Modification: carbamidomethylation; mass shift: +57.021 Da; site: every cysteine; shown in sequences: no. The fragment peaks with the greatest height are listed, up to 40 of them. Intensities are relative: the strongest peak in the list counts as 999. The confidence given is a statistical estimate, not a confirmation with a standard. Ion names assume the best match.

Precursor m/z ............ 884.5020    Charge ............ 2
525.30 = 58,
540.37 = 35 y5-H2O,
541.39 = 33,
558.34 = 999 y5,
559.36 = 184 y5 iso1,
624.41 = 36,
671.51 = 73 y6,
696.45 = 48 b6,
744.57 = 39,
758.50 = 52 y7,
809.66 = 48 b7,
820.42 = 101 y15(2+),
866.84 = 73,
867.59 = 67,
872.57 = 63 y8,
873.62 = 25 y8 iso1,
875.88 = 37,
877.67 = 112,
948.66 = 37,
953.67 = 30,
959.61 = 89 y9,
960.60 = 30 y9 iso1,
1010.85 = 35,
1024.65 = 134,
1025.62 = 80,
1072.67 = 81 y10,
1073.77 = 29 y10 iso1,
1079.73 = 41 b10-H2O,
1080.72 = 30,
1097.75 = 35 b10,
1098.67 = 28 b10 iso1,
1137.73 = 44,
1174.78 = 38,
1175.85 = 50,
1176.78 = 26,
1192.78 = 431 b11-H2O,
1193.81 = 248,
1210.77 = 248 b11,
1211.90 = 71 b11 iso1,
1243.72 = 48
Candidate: QLLELVLSNSIPANTR [good]
PTMs: none
Calculated monoisotopic mass: 1766.9890 Da
Precursor error: +0.2 ppm
Organism: Bacillus subtilis
Observed mass: 1766.989 Da

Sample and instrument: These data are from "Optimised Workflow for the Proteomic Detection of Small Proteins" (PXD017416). Taxon: Bacillus subtilis subsp. subtilis str. 168. Experimental condition: strain: 168 trp+; material: cells; extract: trypsin digest; method: LTQ Orbitrap Elite, CID. Enzyme: trypsin. The fragments were produced by CID. Fragment masses are of low resolution, good to about 0.5 m/z.